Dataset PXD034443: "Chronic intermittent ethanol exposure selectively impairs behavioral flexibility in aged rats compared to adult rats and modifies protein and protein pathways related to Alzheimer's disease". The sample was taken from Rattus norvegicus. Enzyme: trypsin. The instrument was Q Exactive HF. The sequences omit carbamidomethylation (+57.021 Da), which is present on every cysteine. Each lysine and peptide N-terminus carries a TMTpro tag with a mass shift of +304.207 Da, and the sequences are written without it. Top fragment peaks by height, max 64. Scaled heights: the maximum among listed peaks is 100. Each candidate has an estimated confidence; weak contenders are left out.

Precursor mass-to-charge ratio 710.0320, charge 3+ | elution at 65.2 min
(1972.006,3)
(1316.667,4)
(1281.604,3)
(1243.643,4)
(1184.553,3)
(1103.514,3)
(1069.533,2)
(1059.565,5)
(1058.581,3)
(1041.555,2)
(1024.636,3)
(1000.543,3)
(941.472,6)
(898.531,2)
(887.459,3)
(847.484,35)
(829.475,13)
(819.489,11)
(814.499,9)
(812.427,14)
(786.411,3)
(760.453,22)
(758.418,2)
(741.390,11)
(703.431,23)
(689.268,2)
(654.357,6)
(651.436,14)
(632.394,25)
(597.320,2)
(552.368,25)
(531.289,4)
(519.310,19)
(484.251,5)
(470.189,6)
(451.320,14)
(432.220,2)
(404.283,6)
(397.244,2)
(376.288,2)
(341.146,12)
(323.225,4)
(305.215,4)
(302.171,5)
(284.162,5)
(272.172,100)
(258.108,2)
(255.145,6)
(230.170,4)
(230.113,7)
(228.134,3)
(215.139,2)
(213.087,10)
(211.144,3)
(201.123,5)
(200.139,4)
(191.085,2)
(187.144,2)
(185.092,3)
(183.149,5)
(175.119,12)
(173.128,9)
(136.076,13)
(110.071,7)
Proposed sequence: VDLAGSPDQEASGLPDPR (0.99)
Mods: only the fixed ones | Formula: C84[13C]7H147N23[15N]2O33 | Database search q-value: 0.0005 | Taxon: Rattus norvegicus | Precursor neutral mass: 2127.074 Da
Matched peaks: 175.119 y1+, 183.149 int LP-CO, 185.092 int SP, 211.144 int LP, 213.087 int PD, 230.113 int QE-CO, 255.145 y2-NH3+, 258.108 int QE, 272.172 y2+, 305.215 tag ion, 341.146 int PDQ, 376.288 a1+, 404.283 b1+, 470.189 int PDQE, 484.251 y4+, 519.310 b2+, 632.394 b3+, 654.357 y6+, 703.431 b4+, 741.390 y7+, 760.453 b5+, 812.427 y8+, 819.489 a6+, 829.475 b6-H2O+, 847.484 b6+, 941.472 y9+, 1041.555 b8-H2O+, 1059.565 b8+, 1069.533 y10+, 1184.553 y11+, 1281.604 y12+, 1316.667 b10+